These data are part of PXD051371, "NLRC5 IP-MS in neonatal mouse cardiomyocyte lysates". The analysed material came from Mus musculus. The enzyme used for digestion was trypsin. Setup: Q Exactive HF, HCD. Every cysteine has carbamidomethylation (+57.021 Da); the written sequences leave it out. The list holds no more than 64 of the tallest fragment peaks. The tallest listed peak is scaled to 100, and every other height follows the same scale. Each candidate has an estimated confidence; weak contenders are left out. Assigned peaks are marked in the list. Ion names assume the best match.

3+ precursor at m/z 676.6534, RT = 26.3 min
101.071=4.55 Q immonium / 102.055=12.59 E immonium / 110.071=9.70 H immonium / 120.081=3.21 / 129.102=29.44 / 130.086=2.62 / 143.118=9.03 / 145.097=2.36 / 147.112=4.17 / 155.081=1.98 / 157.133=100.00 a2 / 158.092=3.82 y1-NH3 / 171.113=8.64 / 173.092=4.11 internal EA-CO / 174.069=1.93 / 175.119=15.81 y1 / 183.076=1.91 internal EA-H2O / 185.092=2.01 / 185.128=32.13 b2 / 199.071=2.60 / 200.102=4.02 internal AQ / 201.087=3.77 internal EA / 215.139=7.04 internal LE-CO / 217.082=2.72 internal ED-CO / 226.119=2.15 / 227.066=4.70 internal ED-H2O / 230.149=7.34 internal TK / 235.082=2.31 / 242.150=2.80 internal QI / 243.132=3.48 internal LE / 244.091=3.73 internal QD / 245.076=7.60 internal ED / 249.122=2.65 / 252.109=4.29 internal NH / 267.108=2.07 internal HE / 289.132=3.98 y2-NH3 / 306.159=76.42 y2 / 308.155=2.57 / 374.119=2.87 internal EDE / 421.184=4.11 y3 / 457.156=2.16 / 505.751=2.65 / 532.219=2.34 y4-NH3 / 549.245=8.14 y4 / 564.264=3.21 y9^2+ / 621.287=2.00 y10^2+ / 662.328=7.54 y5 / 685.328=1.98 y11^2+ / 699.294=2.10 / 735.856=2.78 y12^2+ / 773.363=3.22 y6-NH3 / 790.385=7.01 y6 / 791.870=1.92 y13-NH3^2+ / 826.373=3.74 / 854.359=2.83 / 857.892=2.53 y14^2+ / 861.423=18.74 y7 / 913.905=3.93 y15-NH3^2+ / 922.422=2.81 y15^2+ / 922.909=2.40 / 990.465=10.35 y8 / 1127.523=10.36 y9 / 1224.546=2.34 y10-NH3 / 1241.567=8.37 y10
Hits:
- ALEDETKNHEAQIQDMR, 99%
PTMs: none
Chemical formula: C82H134N26O32S
Monoisotopic mass: 2026.9378 Da
Error: +0.3 ppm
Explained intensity: 82%
Backbone bonds with an ion: 14 of 16
Source protein: Myosin-10 (Myh10, Q61879)
Order taken from the database: A1-L2, D4-E5